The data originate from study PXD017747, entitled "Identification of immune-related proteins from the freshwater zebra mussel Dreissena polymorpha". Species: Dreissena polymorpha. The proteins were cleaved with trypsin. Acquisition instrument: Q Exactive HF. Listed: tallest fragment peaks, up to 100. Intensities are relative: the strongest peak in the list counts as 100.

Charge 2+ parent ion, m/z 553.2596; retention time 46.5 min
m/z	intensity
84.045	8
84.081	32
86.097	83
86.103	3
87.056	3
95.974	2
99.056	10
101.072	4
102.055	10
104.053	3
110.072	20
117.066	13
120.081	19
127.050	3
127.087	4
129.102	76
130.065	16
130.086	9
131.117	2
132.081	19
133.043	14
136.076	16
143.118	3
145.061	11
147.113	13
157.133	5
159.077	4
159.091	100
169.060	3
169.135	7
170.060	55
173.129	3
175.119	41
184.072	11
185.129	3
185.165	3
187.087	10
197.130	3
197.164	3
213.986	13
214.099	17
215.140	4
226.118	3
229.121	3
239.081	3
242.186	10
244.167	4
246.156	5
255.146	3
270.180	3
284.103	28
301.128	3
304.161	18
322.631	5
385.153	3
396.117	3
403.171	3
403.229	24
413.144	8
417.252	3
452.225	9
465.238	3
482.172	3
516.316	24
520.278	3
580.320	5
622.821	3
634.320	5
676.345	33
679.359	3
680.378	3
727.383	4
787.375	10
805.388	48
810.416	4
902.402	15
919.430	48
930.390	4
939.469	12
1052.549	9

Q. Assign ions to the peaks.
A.
- 175.119: y1 +R
- 304.161: y2 +E
- 403.229: y3 +V
- 516.316: y4 +L
- 676.345: y5 +C[Carbamidomethyl]
- 805.388: y6 +E
- 919.430: y7 +N
- 301.128: b2 +WN
- 787.375: y6-H2O
- 902.402: y7-NH3
- 284.103: b2-NH3
- 413.144: b3-NH3
- 84.045: immonium E-H2O
- 86.097: immonium L/I
- 87.056: immonium N
- 102.055: immonium E
- 133.043: immonium C(cam)
- 159.091: immonium W

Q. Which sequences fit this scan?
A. WNEC[Carbamidomethyl]LVER, secure, 99%

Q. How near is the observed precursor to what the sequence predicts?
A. m/z calculated: 553.2584. Resulting error: +2.2 ppm.

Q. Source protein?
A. Uncharacterized protein (DPMN_119458, A0A9D4GJC3), residues 38 to 45; the same sequence is also encoded elsewhere (other genes: 2).